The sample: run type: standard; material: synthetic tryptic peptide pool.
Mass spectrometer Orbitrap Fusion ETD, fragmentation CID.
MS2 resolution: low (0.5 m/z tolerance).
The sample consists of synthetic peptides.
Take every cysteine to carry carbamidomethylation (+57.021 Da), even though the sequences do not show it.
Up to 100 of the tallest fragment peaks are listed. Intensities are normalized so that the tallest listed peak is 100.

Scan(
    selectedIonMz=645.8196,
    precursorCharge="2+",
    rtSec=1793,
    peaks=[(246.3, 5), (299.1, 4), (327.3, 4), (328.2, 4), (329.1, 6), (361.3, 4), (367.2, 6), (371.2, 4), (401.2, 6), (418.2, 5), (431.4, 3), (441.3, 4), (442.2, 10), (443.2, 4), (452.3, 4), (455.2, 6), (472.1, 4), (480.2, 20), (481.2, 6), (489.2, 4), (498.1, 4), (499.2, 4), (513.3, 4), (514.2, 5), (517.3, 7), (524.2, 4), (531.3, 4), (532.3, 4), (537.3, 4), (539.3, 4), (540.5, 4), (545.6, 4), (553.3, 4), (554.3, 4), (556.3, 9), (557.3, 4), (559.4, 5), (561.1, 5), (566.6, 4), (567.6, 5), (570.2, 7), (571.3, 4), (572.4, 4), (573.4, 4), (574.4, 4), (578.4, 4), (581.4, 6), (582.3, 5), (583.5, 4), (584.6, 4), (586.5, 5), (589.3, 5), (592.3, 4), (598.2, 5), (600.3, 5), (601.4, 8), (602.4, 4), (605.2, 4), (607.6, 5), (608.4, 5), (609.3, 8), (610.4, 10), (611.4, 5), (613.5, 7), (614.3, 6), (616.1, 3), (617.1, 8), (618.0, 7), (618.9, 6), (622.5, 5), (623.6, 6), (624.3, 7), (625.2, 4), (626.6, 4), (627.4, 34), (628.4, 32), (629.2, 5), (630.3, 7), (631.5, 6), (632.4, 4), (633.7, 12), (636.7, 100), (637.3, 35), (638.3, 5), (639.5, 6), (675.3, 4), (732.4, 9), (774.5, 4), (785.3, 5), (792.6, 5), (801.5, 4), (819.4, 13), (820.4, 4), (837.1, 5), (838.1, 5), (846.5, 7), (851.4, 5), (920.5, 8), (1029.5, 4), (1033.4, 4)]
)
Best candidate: QELTSGWQDVK, near certain, 99%
Monoisotopic mass: 1289.6252 Da
Error: -0.4 ppm
Matched intensity: 24%
Bonds covered: 7 of 10
Termini: one end was not made by the enzyme
Residues whose order the peaks leave open: Q1-L3, V10-K11
Marked peaks:
246.3	y2
361.3	y3
371.2	b3
455.2	b4-NH3
489.2	y4
559.4	b5
636.7	precursor-H2O^2+
675.3	y5
732.4	y6
785.3	b7-NH3
819.4	y7
820.4	y7 M+1
920.5	y8